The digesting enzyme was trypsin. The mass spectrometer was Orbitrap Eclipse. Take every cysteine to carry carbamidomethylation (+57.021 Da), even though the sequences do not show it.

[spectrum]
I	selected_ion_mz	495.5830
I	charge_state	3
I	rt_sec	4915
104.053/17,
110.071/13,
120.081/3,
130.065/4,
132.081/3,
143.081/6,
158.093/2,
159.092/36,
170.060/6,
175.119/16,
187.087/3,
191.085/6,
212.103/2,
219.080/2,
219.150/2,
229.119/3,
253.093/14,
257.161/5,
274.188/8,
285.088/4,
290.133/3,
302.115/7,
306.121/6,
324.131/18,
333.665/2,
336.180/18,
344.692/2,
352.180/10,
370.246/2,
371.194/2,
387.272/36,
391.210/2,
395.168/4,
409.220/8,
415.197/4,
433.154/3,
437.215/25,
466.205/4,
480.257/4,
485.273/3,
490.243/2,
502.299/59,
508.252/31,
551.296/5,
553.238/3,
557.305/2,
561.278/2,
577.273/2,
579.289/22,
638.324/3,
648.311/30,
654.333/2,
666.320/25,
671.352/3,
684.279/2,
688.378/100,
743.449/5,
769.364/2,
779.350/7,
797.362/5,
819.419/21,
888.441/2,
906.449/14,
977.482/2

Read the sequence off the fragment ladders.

A precursor at m/z 495.5830 with charge 3+ means a neutral mass of 1483.727 Da.

y series, C-terminal end first, starting from the mass of water plus a proton (19.018):
y1 175.119: +156.101 = R
y2 274.188: +99.069 = V
y3 387.272: +113.084 = L/I
y4 502.299: +115.027 = D
y5 688.378: +186.079 = W
y6 819.419: +131.041 = M
y7 906.449: +87.030 = S
y8 977.482: +71.033 = A
MH+ exceeds the last y ion by 507.25, corresponding to an unassigned stretch

b ions read from the N-terminal end; the starting point is a proton (1.007):
b2 253.093: +252.086 = possibly D + H
b3 324.131: +71.038 = A
b4 437.215: +113.084 = L/I
b5 508.252: +71.037 = A
b6 579.289: +71.037 = A
b7 666.320: +87.031 = S
b8 797.362: +131.042 = M

Together the steps give [252.086 Da]ALAASMWDLVR, with each open stretch written as its mass. I and L are not distinguished.

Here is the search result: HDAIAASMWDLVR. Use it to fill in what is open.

HD weighs 252.086, for the gap of 252.086.
Peptide mass: 1483.724 Da (calculated).

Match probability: 99%
Explained peaks: 688.378 (y(5)), 502.299 (y(4)), 387.272 (y(3)), 159.092 (imm W), 508.252 (b(5)), 648.311 (b(7)-H2O), 437.215 (b(4)), 666.320 (b(7)), 579.289 (b(6)), 819.419 (y(6)), 336.180 (y(5)-NH3^2), 324.131 (b(3)), 104.053 (imm M), 175.119 (y(1)), 906.449 (y(7)), 253.093 (b(2)), 110.071 (imm H), 274.188 (y(2)), 409.220 (a(4)), 779.350 (b(8)-H2O), 302.115 (int(WD)), 306.121 (b(3)-H2O), 191.085 (int(SM-CO)), 143.081 (int(AA)), 797.362 (b(8)), 551.296 (a(6)), 257.161 (y(2)-NH3), 480.257 (a(5)), 415.197 (int(WDL)), 638.324 (a(7)), 229.119 (int(DL)), 671.352 (y(5)-NH3), 485.273 (y(4)-NH3), 433.154 (int(MWD)), 977.482 (y(8)), 561.278 (b(6)-H2O), 370.246 (y(3)-NH3), 158.093 (y(1)-NH3), 490.243 (b(5)-H2O), 888.441 (y(7)-H2O), 333.665 (b(7)^2), 344.692 (y(5)^2), 219.080 (int(SM)), 769.364 (a(8)), 371.194 (int(DAIA))